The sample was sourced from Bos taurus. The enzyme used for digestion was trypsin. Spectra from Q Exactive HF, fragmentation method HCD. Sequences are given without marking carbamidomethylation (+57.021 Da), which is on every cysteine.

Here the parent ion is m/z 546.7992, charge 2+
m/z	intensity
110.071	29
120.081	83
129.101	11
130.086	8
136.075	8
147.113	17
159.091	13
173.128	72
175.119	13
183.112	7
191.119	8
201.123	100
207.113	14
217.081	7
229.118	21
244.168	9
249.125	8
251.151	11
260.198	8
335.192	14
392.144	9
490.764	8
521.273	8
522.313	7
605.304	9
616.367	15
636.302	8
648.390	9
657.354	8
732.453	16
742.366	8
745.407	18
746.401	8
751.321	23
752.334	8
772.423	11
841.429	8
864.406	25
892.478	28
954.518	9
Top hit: SLFEDIQLK (99%)
Modifications: none
Theoretical neutral mass: 1091.5863 Da
Explained intensity: 56%
Bonds covered: 5 of 8
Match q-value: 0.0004
Protein: Ankyrin 3 (ANK3, A0AAA9TB66)
Position in protein: 1742-1750
Organism: Bos taurus
Measured neutral mass: 1091.584 Da
Peaks accounted for: 201.123 [b(2)]; 120.081 [imm(F)]; 173.128 [a(2)]; 892.478 [y(7)]; 229.118 [int(DI)]; 745.407 [y(6)]; 147.113 [y(1)]; 616.367 [y(5)]; 129.101 [y(1)-H2O]; 392.144 [int(FED)]; 260.198 [y(2)]; 130.086 [y(1)-NH3]; 183.112 [b(2)-H2O]
Probably co-isolated: FSAELHLVHWNSAK [z=3] - 605.304 [y(5)]; 742.366 [y(6)]; 841.429 [y(7)]; 954.518 [y(8)]